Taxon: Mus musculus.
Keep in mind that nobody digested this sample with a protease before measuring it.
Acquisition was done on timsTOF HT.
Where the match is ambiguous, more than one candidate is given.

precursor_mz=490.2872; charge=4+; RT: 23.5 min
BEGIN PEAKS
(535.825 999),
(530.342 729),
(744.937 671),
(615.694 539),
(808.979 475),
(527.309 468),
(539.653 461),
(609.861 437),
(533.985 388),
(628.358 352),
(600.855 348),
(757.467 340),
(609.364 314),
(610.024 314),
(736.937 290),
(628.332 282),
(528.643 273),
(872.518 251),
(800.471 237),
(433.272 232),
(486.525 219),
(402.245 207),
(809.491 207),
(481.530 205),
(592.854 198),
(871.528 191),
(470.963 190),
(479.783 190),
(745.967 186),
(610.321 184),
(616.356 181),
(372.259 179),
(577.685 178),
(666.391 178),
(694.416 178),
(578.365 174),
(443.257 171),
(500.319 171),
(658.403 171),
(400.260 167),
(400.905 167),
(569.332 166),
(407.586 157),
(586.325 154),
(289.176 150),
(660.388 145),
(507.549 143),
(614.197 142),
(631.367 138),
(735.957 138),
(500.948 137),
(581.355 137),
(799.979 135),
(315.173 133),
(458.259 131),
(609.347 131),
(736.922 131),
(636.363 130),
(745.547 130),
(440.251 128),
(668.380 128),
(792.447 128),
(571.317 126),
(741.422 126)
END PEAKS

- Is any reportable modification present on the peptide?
  Yes; acetylation on the N-terminus.

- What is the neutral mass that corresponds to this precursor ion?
  First m/z − 1.00728, then × 4: 1957.120 Da.

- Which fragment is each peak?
  - 535.83: y9++
- 530.34: y4+
- 744.94: y13++
- 615.69: y16+++
- 808.98: y14++
- 527.31: y9-NH3++
- 539.65: y14+++
- 609.86: y10++ isotope
- 600.86: y10-NH3++
- 757.47: y6+
- 609.36: y10++
- 628.33: b6+
- 800.47: y14-NH3++
- 402.25: y3+
- 871.53: y7+
- 610.32: b6-H2O+
- 694.42: y12++
- 658.40: y5+
- 400.26: internal IKTG
- 799.98: y14-H2O++
- 458.26: internal DIKT
- 571.32: b5+
- 741.42: b7+

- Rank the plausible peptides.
  #1 (ac)-ADIKTGIFAKNVQKRLN [secure, 99%]

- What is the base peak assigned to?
  At m/z 535.825: y9++, corresponding to the last 9 residues (AKNVQKRLN), charge 2+.

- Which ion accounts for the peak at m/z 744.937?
  At m/z 744.937 the ion is y13++, which denotes the last 13 residues (TGIFAKNVQKRLN), charge 2+.

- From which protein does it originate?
  Amphiphysin (Amph, Q7TQF7), residues 2 to 18.

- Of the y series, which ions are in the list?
  y3, y4, y5, y6, y7, y9, y10, y12, y13, y14 and y16.